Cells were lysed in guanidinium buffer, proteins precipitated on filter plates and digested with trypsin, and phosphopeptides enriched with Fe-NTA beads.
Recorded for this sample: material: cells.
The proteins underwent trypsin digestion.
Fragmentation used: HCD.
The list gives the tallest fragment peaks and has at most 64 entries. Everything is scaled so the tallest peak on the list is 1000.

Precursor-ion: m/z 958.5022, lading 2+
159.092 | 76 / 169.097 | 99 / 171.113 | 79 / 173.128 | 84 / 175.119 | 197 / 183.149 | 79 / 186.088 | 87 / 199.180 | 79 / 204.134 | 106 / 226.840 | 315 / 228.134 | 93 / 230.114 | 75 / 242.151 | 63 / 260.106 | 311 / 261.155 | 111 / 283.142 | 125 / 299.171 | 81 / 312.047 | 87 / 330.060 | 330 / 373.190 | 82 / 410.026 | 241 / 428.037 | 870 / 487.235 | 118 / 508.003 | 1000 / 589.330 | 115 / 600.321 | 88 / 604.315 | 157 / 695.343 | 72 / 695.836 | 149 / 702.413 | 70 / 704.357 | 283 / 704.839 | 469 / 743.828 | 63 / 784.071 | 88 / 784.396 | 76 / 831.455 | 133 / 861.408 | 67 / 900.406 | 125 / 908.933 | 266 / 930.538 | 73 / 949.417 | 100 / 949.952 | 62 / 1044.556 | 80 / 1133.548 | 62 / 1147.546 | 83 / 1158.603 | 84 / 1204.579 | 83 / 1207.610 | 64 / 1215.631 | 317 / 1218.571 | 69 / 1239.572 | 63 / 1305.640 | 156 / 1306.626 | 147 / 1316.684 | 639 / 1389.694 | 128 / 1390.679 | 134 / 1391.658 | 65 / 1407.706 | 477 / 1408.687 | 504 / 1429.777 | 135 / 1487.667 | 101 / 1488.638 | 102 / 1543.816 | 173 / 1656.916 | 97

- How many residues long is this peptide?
  Residue count: 17.

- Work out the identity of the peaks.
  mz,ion
175.119,y1
260.106,b2
373.190,b3
487.235,b4
589.330,y5
600.321,b5
702.413,y6
831.455,y7
930.538,y8
1044.556,y9
1158.603,y10
1215.631,y11
1316.684,y12
1429.777,y13
1543.816,y14
1656.916,y15

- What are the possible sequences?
  MQLNITGNNVEITEALR
Estimated confidence: secure

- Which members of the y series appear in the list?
  y1, y5, y6, y7, y8, y9, y10, y11, y12, y13, y14 and y15.

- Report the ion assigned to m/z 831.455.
  m/z 831.455 is y7: the last 7 residues (EITEALR), charge 1+.

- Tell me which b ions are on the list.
  b2, b3, b4 and b5.

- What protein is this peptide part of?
  Ribosome hibernation promoting factor (hpf, P0AFX2), residues 1 to 17.